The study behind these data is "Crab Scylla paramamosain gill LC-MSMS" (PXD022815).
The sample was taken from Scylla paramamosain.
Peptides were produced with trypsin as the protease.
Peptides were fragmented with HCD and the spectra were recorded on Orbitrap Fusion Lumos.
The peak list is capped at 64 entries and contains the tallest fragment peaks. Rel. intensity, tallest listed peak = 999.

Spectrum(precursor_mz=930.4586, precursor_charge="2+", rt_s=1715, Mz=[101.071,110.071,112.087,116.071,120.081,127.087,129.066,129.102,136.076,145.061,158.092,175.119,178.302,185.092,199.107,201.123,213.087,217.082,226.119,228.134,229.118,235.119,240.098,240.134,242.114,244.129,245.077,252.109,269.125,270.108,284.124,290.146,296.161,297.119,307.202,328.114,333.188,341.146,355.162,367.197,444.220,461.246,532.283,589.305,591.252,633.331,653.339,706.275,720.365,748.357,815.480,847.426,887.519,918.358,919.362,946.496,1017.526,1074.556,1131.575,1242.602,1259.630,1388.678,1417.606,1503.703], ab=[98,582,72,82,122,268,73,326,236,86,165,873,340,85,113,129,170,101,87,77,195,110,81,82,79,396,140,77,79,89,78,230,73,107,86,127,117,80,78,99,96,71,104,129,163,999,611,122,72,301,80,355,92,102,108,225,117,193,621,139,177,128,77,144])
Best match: SGVLDEQGGAVVDTAQGTR
Confidence in the match: 99%
Modified residues: none
Chemical formula: C75H126N24O31
Theoretical neutral mass: 1858.9021 Da
Mass error: +0.3 ppm
Intensity explained: 54%
Bond coverage: 16 of 18
From protein: Microtubule-actin cross-linking factor 1 (O3P69_011965, A0AAW0SK90)
Location: 4318-4336
Neutral mass: 1858.903 Da
Order taken from the database: S1-G2, G17-T18
Peak annotations: [(101.071, "imm. Q"), (112.087, "imm. R-NH3"), (129.066, "GA internal"), (145.061, "b2"), (158.092, "y1-NH3"), (175.119, "y1"), (201.123, "LD-CO internal"), (217.082, "DT internal"), (226.119, "b3-H2O"), (228.134, "GAV internal"), (229.118, "LD internal"), (244.129, "b3"), (245.077, "DE internal"), (333.188, "y3"), (444.220, "y4-NH3"), (461.246, "y4"), (532.283, "y5"), (633.331, "y6"), (748.357, "y7"), (847.426, "y8"), (946.496, "y9"), (1017.526, "y10"), (1074.556, "y11"), (1131.575, "y12"), (1242.602, "y13-NH3"), (1259.630, "y13"), (1388.678, "y14"), (1503.703, "y15")]